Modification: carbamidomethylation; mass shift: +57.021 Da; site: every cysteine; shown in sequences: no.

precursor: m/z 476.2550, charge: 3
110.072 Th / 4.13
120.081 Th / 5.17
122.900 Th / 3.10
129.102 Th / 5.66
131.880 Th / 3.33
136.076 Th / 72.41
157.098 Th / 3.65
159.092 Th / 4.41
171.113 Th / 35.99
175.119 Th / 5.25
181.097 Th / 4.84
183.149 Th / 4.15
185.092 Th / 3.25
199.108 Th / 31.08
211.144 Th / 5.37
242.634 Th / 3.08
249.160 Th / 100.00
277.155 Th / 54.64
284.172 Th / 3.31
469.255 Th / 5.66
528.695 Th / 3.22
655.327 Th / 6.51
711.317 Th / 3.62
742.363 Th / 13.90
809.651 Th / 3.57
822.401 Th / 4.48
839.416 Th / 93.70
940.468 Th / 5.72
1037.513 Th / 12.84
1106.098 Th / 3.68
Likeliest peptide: IYIPTPSWANHK 99%
Calculated mass: 1425.7405 Da
Bonds covered: 8 of 11
Ion assignments:
y2+ 284.172
y4+ 469.255
y5+ 655.327
y6+ 742.363
y7+ 839.416
y8+ 940.468
y9+ 1037.513
b2+ 277.155
y1-H2O+ 129.102
y7-NH3+ 822.401
a2+ 249.160
internal PS-CO 157.098
internal PT-CO 171.113
internal PT-H2O 181.097
internal IP-CO 183.149
internal PS 185.092
internal PT 199.108
internal IP 211.144
imm. H 110.072
imm. Y 136.076
imm. W 159.092

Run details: Origin (species): Verticillium dahliae JR2. Recorded for this sample: strain: JR2; material: mycelium; medium: potato dextrose medium; time: 72 h growth; extract: GFP-Trap affinity pull-down. The digest was prepared with trypsin. Acquired on Q Exactive HF. Processing: isotope clusters collapsed and converted to charge 1; other peaks left as measured.